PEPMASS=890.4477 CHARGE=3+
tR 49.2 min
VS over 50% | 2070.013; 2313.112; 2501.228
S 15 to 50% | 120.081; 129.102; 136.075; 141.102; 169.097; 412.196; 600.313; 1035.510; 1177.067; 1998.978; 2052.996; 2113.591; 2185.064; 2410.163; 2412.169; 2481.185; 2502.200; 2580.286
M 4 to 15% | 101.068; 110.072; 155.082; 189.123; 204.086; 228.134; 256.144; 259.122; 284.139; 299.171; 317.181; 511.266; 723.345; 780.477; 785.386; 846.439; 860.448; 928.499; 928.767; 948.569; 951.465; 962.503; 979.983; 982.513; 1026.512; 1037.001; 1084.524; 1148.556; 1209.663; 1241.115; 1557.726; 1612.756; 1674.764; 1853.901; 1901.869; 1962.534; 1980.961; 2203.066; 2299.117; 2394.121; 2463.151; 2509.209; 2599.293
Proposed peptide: APPVQSRIVGGFNC[Carbamidomethyl]EKNSQPWQVA, 45%; APPLQSRVVGGFNC[Carbamidomethyl]EKNSQPWQVA, 45%
The evidence is split between these peptides.
Identified fragments (top candidate): 120.081 is immonium F, 141.102 is a2, 169.097 is b2, 189.123 is y2, 228.134 is int VQ, 256.144 is int PW-CO, 284.139 is int PW, 299.171 is y3-H2O, 317.181 is y3, 412.196 is int QPW, 511.266 is int PWQV, 600.313 is y5, 948.569 is b9, 1026.512 is b19-H2O++, 1035.510 is b19++, 1037.001 is y18-NH3++, 1177.067 is b21++, 1209.663 is b12, 1241.115 is b22++, 2052.996 is b19-NH3, 2070.013 is b19, 2481.185 is b22, 2501.228 is y22, 2580.286 is b23

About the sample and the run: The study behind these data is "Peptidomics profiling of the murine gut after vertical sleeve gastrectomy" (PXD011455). Organism: Mus musculus. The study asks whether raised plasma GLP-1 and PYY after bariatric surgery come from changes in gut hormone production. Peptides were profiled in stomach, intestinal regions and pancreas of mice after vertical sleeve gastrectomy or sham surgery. The sample: extract: 80% acetonitrile supernatant, HLB solid phase extraction, reduced and alkylated peptides. The samples were not digested with a protease. Measurements were performed with Q Exactive as the instrument.